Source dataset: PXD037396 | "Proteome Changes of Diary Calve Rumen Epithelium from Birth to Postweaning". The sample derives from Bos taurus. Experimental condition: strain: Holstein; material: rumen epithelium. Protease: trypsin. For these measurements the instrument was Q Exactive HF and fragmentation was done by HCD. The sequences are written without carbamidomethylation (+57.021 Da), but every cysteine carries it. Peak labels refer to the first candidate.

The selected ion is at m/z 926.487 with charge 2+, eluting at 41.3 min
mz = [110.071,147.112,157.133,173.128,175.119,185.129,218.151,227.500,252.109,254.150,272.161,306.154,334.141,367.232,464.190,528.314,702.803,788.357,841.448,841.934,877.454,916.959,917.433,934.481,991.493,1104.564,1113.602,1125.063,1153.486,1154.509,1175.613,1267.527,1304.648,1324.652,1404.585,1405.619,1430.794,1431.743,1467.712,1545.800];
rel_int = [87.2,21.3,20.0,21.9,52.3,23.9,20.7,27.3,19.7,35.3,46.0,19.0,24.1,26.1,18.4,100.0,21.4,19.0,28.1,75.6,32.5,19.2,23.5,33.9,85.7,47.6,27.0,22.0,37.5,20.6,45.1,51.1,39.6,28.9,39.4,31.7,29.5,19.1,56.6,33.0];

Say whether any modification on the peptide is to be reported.
No modifications to list.

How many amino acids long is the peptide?
18 residues.

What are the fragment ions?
[(147.112, "y1 +K"), (218.151, "y2 +A"), (528.314, "y5 +PNV"), (877.454, "y8 +PHD"), (934.481, "y9 +G"), (991.493, "y10 +G"), (1104.564, "y11 +L"), (1175.613, "y12 +A"), (1304.648, "y13 +E"), (1467.712, "y14 +Y"), (185.129, "b2 +AL"), (272.161, "b3 +S"), (1324.652, "b13"), (917.433, "y9-NH3"), (254.150, "b3-H2O"), (367.232, "b4-H2O"), (157.133, "a2"), (464.190, "int. HDPN"), (110.071, "imm H")]

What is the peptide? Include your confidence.
1) ALSIYEALGGPHDPNVAK 99%

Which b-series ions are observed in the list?
b2, b3 and b13.